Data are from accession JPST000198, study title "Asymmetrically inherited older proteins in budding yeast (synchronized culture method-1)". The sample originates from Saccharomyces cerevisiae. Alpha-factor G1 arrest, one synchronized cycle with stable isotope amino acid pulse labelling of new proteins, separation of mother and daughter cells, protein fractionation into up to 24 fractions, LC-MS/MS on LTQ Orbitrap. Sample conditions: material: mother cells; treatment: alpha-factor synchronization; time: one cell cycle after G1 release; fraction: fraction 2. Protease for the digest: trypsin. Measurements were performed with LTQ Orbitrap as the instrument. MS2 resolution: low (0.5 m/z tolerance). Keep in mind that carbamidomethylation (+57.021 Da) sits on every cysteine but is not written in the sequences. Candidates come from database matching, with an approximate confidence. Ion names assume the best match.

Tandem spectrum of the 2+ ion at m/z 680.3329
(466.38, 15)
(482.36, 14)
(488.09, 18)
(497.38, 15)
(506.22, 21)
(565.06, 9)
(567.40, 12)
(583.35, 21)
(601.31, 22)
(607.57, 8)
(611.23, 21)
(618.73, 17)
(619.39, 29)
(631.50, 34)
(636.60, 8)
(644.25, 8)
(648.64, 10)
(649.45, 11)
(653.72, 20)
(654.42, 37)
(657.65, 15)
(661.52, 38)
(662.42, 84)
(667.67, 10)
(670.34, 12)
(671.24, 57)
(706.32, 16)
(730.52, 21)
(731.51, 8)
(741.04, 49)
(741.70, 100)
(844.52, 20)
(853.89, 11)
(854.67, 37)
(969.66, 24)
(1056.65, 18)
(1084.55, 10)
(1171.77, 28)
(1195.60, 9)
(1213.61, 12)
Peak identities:
  466.38 y4+
  488.09 b5-H2O+
  506.22 b5+
  567.40 y5+
  601.31 b6-H2O+
  619.39 b6+
  636.60 y6-H2O+
  654.42 y6+
  671.24 prec-H2O++
  706.32 b7+
  741.70 y7+
  854.67 y8+
  969.66 y9+
  1056.65 y10+
  1171.77 y11+
Proposed peptide: STDSDISSTALEK[Label:13C(6)] (99%)
Mods: a heavy SILAC label on K13; Formula: C48[13C]6H92N14O26; Calculated mass: 1358.6508 Da; Precursor error: +0.3 ppm; Share of listed intensity explained: 47%; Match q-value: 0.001; From protein: Ubiquitin carboxyl-terminal hydrolase 14 (UBP14, P38237); Observed mass: 1358.651 Da